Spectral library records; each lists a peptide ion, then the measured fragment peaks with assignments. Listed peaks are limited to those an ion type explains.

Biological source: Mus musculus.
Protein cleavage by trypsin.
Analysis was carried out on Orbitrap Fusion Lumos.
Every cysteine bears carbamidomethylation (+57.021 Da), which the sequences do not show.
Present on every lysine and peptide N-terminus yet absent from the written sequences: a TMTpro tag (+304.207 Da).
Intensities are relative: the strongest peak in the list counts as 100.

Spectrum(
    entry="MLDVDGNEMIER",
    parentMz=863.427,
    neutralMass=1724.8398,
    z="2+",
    productMz=[158.092, 172.071, 175.119, 243.134, 244.092, 287.098, 287.134, 301.114, 304.161, 305.214, 400.219, 408.259, 416.140, 417.246, 432.153, 436.255, 521.345, 548.285, 549.339, 664.365, 677.327, 763.431, 774.343, 848.391, 878.460, 963.418, 964.420, 1049.520, 1062.486, 1290.595],
    int=[4, 2, 35, 3, 4, 4, 5, 12, 3, 18, 4, 7, 3, 3, 4, 17, 2, 20, 5, 24, 6, 8, 5, 100, 7, 4, 4, 3, 36, 10],
    ion=["y1-NH3", "int(GN)", "y1", "int(IE)", "int(NE)", "int(DGN)", "y2-NH3", "int(GNE)", "y2", "tag ion", "y3-NH3", "a1", "int(DGNE)", "y3", "int(GNEM)", "b1", "a2", "y4", "b2", "b3", "y5", "b4", "y6-NH3", "y7", "b5", "y8", "y8 13C", "b7", "y9", "y11"]
)
Probability: 99%

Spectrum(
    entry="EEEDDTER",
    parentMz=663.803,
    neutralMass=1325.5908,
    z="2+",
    productMz=[112.087, 158.092, 175.119, 203.102, 231.097, 259.090, 287.134, 304.161, 305.214, 388.182, 405.208, 406.261, 434.256, 502.225, 503.208, 520.235, 563.298, 618.235, 635.261, 654.794, 692.340, 764.303, 807.366, 893.345, 922.393, 1005.430, 1023.440],
    int=[5, 12, 72, 3, 7, 6, 4, 6, 12, 5, 100, 5, 13, 5, 6, 65, 13, 4, 19, 3, 14, 15, 20, 22, 32, 5, 6],
    ion=["immonium R-NH3", "y1-NH3", "y1", "int(TE-CO)", "int(TE)", "int(EE)", "y2-NH3", "y2", "tag ion", "y3-NH3", "y3", "a1", "b1", "y4-H2O", "y4-NH3", "y4", "b2", "y5-NH3", "y5", "precursor-H2O(2+)", "b3", "y6", "b4", "y7", "b5", "b6-H2O", "b6"]
)
Probability: 99%

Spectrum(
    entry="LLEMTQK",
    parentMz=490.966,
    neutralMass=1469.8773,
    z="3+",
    productMz=[215.085, 226.163, 230.113, 233.095, 305.214, 390.303, 418.298, 451.320, 503.387, 531.382, 561.368, 562.352, 579.378, 632.429, 660.424, 680.425, 763.470, 791.465, 874.502],
    int=[2, 3, 3, 2, 27, 16, 58, 100, 4, 44, 10, 27, 18, 11, 86, 12, 4, 14, 3],
    ion=["int(MT-H2O)", "y1(2+)", "int(TQ)", "int(MT)", "tag ion", "a1", "b1", "y1", "a2", "b2", "y2-H2O", "y2-NH3", "y2", "a3", "b3", "y3", "a4", "b4", "b5-H2O"]
)
Probability: 99%

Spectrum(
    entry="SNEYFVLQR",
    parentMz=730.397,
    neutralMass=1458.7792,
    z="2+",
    productMz=[112.087, 120.080, 136.075, 158.092, 175.119, 286.151, 303.177, 305.214, 392.246, 399.234, 407.155, 416.261, 515.330, 607.337, 635.331, 662.398, 770.399, 798.394, 825.461, 917.468, 945.462, 954.501, 1044.530, 1051.518, 1068.546],
    int=[11, 38, 43, 19, 100, 26, 9, 48, 10, 12, 15, 21, 17, 10, 56, 10, 12, 58, 38, 13, 50, 9, 22, 7, 11],
    ion=["immonium R-NH3", "immonium F", "immonium Y", "y1-NH3", "y1", "y2-NH3", "y2", "tag ion", "b1", "y3-NH3", "int(NEY)", "y3", "y4", "a3", "b3", "y5", "a4", "b4", "y6", "a5", "b5", "y7", "b6", "y8-NH3", "y8"]
)
Probability: 99%

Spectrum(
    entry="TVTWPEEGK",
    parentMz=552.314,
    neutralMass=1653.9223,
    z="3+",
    productMz=[159.091, 305.214, 406.262, 451.320, 505.330, 508.341, 588.367, 606.378, 637.384, 748.413, 764.462, 766.426, 792.457, 863.480, 1654.936],
    int=[16, 26, 9, 100, 10, 28, 12, 23, 14, 4, 7, 6, 5, 4, 6],
    ion=["immonium W", "tag ion", "b1", "y1", "b2", "y2", "b3-H2O", "b3", "y3", "y4-H2O", "a4", "y4", "b4", "y5", "precursor"]
)
Probability: 99%